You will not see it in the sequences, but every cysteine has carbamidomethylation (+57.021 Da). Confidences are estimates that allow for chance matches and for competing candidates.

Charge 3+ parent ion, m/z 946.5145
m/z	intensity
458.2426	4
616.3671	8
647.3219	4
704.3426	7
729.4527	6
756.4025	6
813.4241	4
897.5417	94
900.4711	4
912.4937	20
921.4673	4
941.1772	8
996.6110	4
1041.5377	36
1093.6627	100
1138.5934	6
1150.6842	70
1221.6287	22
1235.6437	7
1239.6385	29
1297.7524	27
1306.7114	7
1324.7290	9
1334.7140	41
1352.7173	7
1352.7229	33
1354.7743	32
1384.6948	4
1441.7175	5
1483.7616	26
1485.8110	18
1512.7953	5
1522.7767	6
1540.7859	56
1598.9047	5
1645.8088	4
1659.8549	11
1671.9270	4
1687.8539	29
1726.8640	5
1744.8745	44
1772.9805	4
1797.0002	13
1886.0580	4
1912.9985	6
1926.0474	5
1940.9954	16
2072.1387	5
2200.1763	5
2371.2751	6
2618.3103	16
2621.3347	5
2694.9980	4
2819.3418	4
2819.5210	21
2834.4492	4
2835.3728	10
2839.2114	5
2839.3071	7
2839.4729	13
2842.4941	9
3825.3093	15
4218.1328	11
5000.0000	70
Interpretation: LVGYHVSGVEPTIMGFGPVPAIENLLK (confidence 60%); alternatively VVAYHVSGVEPTLMGFGPVPAIENLLK (confidence 40%)
More than one sequence is compatible with the scan.
Measured neutral mass: 2836.522 Da
Peak labels (first sequence): 616.3671 y5+, 647.3219 PTIMGF internal, 729.4527 y6+, 756.4025 b7+, 813.4241 b8+, 897.5417 y8+, 912.4937 b9+, 921.4673 b18++, 996.6110 y9+, 1041.5377 b10+, 1093.6627 y10+, 1138.5934 b11+, 1150.6842 y11+, 1221.6287 b12-H2O+, 1239.6385 b12+, 1297.7524 y12+, 1324.7290 a13+, 1334.7140 b13-H2O+, 1352.7229 b13+, 1354.7743 y13+, 1483.7616 b14+, 1485.8110 y14+, 1512.7953 a15+, 1522.7767 b15-H2O+, 1540.7859 b15+, 1598.9047 y15+, 1659.8549 a16+, 1687.8539 b16+, 1726.8640 b17-H2O+, 1744.8745 b17+, 1797.0002 y17+, 1912.9985 a19+, 1926.0474 y18+, 1940.9954 b19+

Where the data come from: organism=Adineta vaga. Recorded for this sample: material: whole animal soluble protein extract. The proteins were cleaved with trypsin. The mass spectrometer was timsTOF Pro.